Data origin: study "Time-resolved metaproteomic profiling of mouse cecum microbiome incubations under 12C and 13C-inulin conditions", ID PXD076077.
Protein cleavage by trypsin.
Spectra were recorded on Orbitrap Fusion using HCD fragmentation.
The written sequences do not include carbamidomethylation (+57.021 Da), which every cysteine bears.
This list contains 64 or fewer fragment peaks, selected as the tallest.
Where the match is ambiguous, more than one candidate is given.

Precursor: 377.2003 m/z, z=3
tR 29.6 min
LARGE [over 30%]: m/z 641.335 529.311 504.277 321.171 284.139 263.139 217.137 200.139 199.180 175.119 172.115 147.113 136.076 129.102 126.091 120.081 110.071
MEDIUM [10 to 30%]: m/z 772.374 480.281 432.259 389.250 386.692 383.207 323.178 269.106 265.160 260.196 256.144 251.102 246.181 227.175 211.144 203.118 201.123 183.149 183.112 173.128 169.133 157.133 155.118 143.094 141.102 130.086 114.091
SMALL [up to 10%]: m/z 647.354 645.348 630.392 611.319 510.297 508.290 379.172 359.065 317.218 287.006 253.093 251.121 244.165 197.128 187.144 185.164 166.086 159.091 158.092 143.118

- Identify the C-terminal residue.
  The residue is arginine (R).

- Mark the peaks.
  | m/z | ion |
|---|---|
| 175.119 | y1 |
| 389.250 | y3 |
| 504.277 | y4 |
| 641.335 | y5 |
| 321.171 | y5 2+ |
| 772.374 | y6 |
| 386.692 | y6 2+ |
| 158.092 | y1-NH3 |
| 217.137 | a2 |
| 110.071 | H immonium |

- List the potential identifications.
  MILMHDITR 99%